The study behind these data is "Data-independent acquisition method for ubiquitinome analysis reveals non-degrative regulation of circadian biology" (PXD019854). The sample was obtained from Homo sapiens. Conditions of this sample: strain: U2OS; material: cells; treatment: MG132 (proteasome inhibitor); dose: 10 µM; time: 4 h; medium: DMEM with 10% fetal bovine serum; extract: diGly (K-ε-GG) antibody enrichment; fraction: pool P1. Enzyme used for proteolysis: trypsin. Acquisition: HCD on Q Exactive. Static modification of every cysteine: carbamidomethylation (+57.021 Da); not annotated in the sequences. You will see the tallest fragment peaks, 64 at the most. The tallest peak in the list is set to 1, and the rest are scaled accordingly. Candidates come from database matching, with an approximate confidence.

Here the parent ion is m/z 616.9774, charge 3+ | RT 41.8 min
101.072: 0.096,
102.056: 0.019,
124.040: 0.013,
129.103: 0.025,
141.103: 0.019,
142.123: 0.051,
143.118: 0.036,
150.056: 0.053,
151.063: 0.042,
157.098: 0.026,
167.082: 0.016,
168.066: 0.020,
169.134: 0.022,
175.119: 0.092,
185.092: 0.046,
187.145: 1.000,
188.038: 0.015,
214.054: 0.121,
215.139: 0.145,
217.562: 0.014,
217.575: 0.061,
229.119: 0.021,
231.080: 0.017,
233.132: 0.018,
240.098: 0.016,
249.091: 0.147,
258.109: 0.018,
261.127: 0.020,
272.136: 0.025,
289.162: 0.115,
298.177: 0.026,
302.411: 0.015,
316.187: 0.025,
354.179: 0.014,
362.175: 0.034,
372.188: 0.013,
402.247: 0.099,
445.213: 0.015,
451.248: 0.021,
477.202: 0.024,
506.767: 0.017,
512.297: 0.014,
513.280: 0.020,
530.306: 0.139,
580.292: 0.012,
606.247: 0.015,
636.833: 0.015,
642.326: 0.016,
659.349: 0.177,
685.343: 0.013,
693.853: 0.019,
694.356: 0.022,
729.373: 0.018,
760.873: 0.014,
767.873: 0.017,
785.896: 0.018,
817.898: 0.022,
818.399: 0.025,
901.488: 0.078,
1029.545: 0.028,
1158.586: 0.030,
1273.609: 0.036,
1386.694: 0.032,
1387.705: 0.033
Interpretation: TITM(ox)LDEQK(gg)EQLNR
Confidence: 0.99
Modifications: oxidation on M4 and a diglycine remnant of ubiquitin on K9
Formula: C75H129N23O29S
Mass error: +3.0 ppm
Backbone bonds with an ion: 12 of 13
Protein: Synaptosomal-associated protein 23 (SNAP23, O00161)
Species: Homo sapiens
Residues whose order the peaks leave open: T1-I2
Ions assigned:
  101.072 imm. Q
  102.056 imm. E
  175.119 y1
  187.145 a2
  215.139 b2
  229.119 internal LD
  231.080 internal TM(ox)-H2O
  233.132 internal M(ox)L-CO
  240.098 internal EQ-H2O
  249.091 internal TM(ox)
  258.109 internal EQ
  261.127 internal M(ox)L
  272.136 y2-NH3
  289.162 y2
  298.177 b3-H2O
  316.187 b3
  354.179 internal K(gg)E-H2O
  362.175 internal ITM(ox)
  372.188 internal K(gg)E
  402.247 y3
  445.213 b4-H2O
  451.248 y6++
  477.202 internal TM(ox)LD
  506.767 y7-NH3++
  512.297 y4-H2O
  513.280 y4-NH3
  530.306 y4
  642.326 y5-NH3
  659.349 y5
  685.343 y10-NH3++
  693.853 y10++
  694.356 y10++ 13C
  785.896 y12-CH4SO++
  817.898 y12++
  818.399 y12++ 13C
  901.488 y6
  1029.545 y7
  1158.586 y8
  1273.609 y9
  1386.694 y10
  1387.705 y10 13C